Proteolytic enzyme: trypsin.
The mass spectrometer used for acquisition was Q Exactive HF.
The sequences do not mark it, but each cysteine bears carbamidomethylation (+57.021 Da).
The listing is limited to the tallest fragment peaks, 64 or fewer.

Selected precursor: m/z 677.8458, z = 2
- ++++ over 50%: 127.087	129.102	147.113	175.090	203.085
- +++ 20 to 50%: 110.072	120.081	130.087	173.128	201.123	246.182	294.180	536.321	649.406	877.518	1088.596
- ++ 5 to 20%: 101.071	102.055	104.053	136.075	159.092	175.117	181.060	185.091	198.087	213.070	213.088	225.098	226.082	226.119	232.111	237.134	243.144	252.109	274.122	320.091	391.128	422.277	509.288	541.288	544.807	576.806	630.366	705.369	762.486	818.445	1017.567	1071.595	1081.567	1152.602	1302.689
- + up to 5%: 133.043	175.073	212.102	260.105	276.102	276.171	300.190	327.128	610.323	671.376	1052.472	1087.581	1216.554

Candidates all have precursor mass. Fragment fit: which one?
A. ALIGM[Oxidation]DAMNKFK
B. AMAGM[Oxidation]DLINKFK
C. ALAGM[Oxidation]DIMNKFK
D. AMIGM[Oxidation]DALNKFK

B - AMAGM[Oxidation]DLINKFK.

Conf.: very strong, 99%
Peak labels:
147.113 y(1)
294.180 y(2)
422.277 y(3)
536.321 y(4)
649.406 y(5)
762.486 y(6)
877.518 y(7)
1081.567 y(9)
541.288 y(9)^2
1152.602 y(10)
576.806 y(10)^2
203.085 b(2)
274.122 b(3)
129.102 y(1)-18
130.087 y(1)-17
276.171 y(2)-18
1017.567 y(9)-64
509.288 y(9)-64^2
544.807 y(10)-64^2
175.090 a(2)
243.144 int NK
260.105 int MAG
276.102 int AGM[Oxidation]
320.091 int GM[Oxidation]D
391.128 int AGM[Oxidation]D
104.053 immonium M
120.081 immonium F